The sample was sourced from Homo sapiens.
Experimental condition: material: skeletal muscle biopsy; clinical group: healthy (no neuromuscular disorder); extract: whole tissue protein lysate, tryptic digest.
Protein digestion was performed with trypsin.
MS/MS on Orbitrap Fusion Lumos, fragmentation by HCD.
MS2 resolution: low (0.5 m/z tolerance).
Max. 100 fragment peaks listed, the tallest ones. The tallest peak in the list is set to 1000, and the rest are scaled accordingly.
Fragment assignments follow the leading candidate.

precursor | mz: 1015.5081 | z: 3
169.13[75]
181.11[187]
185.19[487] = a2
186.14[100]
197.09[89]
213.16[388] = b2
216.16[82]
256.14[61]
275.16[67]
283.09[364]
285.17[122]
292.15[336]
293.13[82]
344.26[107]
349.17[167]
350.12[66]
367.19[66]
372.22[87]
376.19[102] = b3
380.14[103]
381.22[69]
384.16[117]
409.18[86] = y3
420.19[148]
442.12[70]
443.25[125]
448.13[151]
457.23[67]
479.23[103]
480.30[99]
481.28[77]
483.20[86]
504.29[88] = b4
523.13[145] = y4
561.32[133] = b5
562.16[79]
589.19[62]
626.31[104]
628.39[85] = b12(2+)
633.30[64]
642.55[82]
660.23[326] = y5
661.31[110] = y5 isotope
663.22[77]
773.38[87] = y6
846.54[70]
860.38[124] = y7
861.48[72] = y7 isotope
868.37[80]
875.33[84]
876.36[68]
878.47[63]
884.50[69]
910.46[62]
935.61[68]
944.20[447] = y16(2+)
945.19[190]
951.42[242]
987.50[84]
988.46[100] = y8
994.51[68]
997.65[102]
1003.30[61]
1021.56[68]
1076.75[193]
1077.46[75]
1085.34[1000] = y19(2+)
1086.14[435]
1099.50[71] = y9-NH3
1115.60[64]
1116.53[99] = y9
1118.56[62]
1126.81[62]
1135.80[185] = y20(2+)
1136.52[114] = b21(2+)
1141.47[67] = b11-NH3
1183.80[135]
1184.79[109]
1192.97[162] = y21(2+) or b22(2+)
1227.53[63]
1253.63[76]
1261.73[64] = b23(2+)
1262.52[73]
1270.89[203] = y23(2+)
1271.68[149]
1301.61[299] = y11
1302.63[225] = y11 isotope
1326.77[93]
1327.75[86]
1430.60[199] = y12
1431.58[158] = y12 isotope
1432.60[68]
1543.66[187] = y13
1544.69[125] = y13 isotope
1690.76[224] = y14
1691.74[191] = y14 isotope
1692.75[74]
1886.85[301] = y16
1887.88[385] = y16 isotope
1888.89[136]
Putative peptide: VIYQGVN(deam)TPGQPVFLEGQQQSLHNKDF
Chance of being right: 0.40
Could also be: VIYQGVNTPGQPVFLEGQ(deam)QQSLHNKDF (prob. 0.25); VIYQGVNTPGQ(deam)PVFLEGQQQSLHNKDF (prob. 0.20)
Positional isomers that this scan does not fully resolve.
Neutral mass: 3043.502 Da